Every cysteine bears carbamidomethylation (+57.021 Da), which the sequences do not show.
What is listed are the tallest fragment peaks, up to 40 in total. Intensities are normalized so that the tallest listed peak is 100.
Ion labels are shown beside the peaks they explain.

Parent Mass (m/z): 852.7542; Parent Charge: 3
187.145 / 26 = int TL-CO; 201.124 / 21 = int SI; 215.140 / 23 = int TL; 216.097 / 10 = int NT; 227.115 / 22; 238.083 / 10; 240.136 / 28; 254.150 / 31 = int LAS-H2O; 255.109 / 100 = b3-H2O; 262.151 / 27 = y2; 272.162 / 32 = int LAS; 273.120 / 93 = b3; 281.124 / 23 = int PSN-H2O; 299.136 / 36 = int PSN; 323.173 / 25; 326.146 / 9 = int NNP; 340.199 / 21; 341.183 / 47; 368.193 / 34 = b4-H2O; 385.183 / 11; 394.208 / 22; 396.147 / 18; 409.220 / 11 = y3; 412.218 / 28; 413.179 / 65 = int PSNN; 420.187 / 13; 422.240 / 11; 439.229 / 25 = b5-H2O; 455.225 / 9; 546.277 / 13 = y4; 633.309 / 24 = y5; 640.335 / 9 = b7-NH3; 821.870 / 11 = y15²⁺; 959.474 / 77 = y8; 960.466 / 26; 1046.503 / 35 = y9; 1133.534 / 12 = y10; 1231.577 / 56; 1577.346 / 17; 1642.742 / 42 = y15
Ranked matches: {"GNTLASIASVPSNNPSSPTQSHFSR": 0.90}
Elemental formula: C107H170N34O39 | Mass error: +1.7 ppm | Share of listed intensity explained: 68% | Cleavages seen: 9 of 24 | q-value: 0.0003 | Protein match: Uncharacterized protein (SMACR_05371, A0A8S8ZJC0) | Taxon: Sordaria macrospora

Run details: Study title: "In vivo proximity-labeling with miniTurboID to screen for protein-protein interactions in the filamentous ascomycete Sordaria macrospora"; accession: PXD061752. The sample was prepared from Sordaria macrospora. The sample: material: mycelium, biotin affinity-enriched proteins; medium: Biomalt maize medium. The peptides result from digestion with trypsin. The experiment used Q Exactive HF as its mass spectrometer. Charge deconvolution was applied to those fragments whose charge was readable.